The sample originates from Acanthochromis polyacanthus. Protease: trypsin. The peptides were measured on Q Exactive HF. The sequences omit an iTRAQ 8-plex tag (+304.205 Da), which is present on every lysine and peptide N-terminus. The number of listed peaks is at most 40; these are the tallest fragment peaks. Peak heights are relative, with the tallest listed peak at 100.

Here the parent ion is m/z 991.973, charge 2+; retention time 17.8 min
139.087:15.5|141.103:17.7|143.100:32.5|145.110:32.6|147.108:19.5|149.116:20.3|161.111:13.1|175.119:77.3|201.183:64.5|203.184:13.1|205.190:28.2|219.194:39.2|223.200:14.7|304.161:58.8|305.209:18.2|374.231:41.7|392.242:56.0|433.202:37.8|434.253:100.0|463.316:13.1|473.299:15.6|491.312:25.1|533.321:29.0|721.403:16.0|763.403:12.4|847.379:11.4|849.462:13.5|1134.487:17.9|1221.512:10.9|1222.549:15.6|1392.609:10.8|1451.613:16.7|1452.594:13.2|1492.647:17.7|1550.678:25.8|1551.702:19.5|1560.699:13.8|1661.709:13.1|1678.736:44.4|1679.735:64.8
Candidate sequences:
1. EVTENSEELTDEQR, probability 90%
Backbone bonds with an ion: 6 of 13; Protein match: 14-3-3 protein zeta-like (A0A3Q1F6K3); Measured neutral mass: 1981.931 Da; Stretches of unproven order: T3-E4, N5-E8, L9-D11, E12-Q13
Ion assignments: 175.119 = y1; 434.253 = b1; 533.321 = b2; 763.403 = b4; 1222.549 = b8; 1551.702 = b11; 305.209 = whole tag